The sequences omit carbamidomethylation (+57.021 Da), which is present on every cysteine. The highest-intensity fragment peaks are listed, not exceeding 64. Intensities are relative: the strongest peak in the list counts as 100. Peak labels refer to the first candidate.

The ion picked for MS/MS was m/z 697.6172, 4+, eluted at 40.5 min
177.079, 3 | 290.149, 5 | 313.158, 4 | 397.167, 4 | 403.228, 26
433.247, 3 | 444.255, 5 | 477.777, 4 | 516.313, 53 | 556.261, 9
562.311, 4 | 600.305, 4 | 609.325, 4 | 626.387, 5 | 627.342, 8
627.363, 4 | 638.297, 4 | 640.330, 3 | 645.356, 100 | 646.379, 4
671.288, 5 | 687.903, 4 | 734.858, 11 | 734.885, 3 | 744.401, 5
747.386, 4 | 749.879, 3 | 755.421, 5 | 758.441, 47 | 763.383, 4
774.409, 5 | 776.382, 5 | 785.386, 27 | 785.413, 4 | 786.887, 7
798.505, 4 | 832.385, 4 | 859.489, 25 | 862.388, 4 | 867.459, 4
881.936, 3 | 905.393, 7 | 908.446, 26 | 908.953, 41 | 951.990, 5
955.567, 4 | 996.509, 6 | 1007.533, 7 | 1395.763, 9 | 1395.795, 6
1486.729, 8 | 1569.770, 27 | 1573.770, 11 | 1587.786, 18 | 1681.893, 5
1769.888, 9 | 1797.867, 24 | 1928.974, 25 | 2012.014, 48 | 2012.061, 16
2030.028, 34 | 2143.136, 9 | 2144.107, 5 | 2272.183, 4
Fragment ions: 290.149 = y2; 397.167 = b4-H2O; 403.228 = y3; 477.777 = y8-H2O^2+; 516.313 = y4; 556.261 = int(PETID); 609.325 = b6-H2O; 627.342 = b6; 645.356 = y5; 734.858 = b13-H2O^2+; 755.421 = y13-H2O^2+; 758.441 = y6; 785.386 = b14-H2O^2+; 859.489 = y7; 881.936 = y15-NH3^2+; 908.446 = b16^2+; 908.953 = b16^2+ 13C; 1486.729 = b13; 1569.770 = b14-H2O; 1587.786 = b14; 1797.867 = b16-H2O; 1928.974 = b17; 2012.014 = b18-H2O; 2030.028 = b18; 2143.136 = b19; 2144.107 = y18-NH3; 2272.183 = b20
Best candidate: ELGDVLQRPHDPETIDLTLELLDR, 0.90
Formula: C121H199N33O42; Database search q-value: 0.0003; Species: Mus musculus; Stretches of unproven order: E1-L6, Q7-E13, I15-D16, D23-R24

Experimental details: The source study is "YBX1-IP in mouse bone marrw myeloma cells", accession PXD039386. Sample origin: Mus musculus. Experimental condition: material: bone marrow myeloma cells; treatment: immunoprecipitation with anti-YBX1 antibody; extract: YBX1 immunoprecipitate, in-gel trypsin digest. Protease for the digest: trypsin. MS2 spectra: CID, acquired on Q Exactive HF.